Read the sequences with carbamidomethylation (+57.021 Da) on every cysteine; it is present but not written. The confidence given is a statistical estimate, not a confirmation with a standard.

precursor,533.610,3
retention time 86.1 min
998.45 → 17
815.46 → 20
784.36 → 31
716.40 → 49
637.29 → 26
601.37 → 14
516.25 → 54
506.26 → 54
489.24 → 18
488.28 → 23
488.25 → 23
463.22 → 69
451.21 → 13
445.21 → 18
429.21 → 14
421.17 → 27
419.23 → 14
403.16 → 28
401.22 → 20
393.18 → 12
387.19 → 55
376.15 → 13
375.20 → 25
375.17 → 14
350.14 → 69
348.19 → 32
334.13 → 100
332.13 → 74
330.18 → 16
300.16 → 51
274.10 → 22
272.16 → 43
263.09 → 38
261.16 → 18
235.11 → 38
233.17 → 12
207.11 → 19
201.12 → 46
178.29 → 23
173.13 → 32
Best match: HNAGAWFVDLLAER
Match confidence: almost certain
Modifications: none | Molecular formula: C73H107N21O20 | Intensity explained: 17% | Bonds covered: 7 of 13 | From protein: Peptidyl-tRNA hydrolase (pth, P0A7D3) | Position in protein: 21-34 | Protein's organism: Escherichia coli | Observed mass: 1597.808 Da | Residues the ladder does not order: H1-A5, A12-R14
Assigned peaks:
716.40 y6
784.36 b7
637.29 b6
375.20 y3
488.28 y4
815.46 y7
998.45 b9
601.37 y5
451.21 b5

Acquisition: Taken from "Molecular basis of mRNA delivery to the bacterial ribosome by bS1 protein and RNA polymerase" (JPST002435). The sample was obtained from Escherichia coli. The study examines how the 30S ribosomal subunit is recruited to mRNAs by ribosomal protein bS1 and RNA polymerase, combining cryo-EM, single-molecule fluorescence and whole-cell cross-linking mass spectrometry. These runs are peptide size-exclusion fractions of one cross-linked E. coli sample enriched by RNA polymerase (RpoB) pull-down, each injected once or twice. Sample conditions: fraction: peptide SEC fraction 11. Digestion was done with trypsin. The measurements used Orbitrap Fusion Lumos as the mass spectrometer and HCD for fragmentation.